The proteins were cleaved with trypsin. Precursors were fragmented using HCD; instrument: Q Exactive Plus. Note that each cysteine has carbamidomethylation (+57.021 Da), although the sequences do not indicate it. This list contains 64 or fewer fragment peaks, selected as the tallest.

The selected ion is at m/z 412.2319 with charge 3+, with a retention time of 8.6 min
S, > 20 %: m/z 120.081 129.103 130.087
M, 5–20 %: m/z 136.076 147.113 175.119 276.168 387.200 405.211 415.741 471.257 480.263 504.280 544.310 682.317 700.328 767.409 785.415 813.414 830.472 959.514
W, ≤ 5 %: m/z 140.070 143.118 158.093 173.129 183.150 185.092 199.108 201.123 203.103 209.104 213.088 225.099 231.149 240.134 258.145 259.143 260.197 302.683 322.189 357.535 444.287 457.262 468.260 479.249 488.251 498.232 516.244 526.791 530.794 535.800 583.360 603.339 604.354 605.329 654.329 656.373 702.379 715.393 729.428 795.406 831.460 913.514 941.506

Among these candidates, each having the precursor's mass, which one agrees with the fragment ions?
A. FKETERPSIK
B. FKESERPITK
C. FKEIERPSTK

Best fit: A
In terms of matched b and y ions, the counts are 12 for A, 8 for B and 8 for C.

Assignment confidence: firm
Interpreted peaks:
147.113,y1
260.197,y2
444.287,y4
729.428,y6
830.472,y7
415.741,y7++
959.514,y8
480.263,y8++
544.310,y9++
276.168,b2
405.211,b3
488.251,b8++
129.103,y1-H2O
130.087,y1-NH3
583.360,y5-NH3
941.506,y8-H2O
471.257,y8-H2O++
535.800,y9-NH3++
259.143,b2-NH3
387.200,b3-H2O
479.249,b8-H2O++
173.129,int. SI-CO
185.092,int. PS
201.123,int. SI
240.134,int. KE-H2O
258.145,int. KE
516.244,int. ETER
120.081,Imm-F